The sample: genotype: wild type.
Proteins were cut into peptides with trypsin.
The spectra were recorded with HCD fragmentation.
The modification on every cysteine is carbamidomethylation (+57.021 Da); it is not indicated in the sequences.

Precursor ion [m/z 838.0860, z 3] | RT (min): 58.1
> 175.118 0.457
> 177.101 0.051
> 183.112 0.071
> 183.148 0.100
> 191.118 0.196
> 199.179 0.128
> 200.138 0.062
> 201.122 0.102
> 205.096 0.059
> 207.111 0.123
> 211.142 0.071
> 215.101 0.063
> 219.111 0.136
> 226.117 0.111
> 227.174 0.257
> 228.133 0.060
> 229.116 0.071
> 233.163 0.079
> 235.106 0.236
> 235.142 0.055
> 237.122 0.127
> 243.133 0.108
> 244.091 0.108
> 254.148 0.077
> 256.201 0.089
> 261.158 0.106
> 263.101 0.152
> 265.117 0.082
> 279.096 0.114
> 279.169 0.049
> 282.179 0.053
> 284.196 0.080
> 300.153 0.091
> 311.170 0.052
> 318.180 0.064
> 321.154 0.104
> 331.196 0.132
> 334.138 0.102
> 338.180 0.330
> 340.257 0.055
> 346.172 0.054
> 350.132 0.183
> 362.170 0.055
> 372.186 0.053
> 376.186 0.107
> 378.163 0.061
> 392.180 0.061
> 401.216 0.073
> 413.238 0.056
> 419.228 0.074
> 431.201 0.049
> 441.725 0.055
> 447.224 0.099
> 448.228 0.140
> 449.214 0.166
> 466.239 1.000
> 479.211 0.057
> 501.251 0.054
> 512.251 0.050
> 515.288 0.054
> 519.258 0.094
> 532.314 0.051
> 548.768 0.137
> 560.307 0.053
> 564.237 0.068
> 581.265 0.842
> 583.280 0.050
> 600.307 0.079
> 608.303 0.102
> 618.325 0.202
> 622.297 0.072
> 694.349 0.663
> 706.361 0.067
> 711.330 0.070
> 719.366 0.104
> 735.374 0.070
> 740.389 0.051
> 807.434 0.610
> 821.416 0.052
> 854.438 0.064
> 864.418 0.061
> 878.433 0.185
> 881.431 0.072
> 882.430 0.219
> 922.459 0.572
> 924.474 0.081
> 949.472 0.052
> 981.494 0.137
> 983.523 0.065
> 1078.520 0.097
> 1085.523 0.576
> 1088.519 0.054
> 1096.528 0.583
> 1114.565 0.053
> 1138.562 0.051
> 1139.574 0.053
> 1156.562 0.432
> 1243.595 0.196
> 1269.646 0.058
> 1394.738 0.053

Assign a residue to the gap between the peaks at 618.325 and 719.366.
Subtraction gives 101.041, which matches the residue mass of threonine (T) (101.048).

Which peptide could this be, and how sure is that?
FAGDKVTYVDFLAYDILDQYR - 99%

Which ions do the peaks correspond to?
y1 (175.118) | int(VT-H2O) (183.112) | a2 (191.118) | int(IL-CO) (199.179) | int(VT) (201.122) | int(AY-CO) (207.111) | int(VD) (215.101) | b2 (219.111) | int(IL) (227.174) | int(DI) (229.116) | int(FL-CO) (233.163) | int(AY) (235.106) | int(TY-CO) (237.122) | int(DQ) (244.091) | int(FL) (261.158) | int(DF) (263.101) | int(TY) (265.117) | int(YD) (279.096) | y2-NH3 (321.154) | y2 (338.180) | int(AYD) (350.132) | int(VDF) (362.170) | int(AGDK) (372.186) | int(DFL) (376.186) | int(YVD) (378.163) | int(YDI) (392.180) | b8²⁺ (441.725) | int(DFLA) (447.224) | y3-H2O (448.228) | y3-NH3 (449.214) | y3 (466.239) | int(TYVD) (479.211) | b5-H2O (501.251) | b5 (519.258) | b10²⁺ (548.768) | y4-NH3 (564.237) | y4 (581.265) | b6-H2O (600.307) | b6 (618.325) | b11²⁺ (622.297) | y5 (694.349) | b7 (719.366) | y6 (807.434) | a8 (854.438) | b8-H2O (864.418) | b8 (882.430) | y7 (922.459) | b9 (981.494) | b10-H2O (1078.520) | y8 (1085.523) | b10 (1096.528) | y9-H2O (1138.562) | y9-H2O isotope (1139.574) | y9 (1156.562) | b11 (1243.595) | y10 (1269.646)

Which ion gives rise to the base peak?
Peak at m/z 466.239, assigned y3: the last 3 residues (QYR), charge 1+.

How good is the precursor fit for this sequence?
m/z calculated: 838.0847. Resulting error: +1.6 ppm.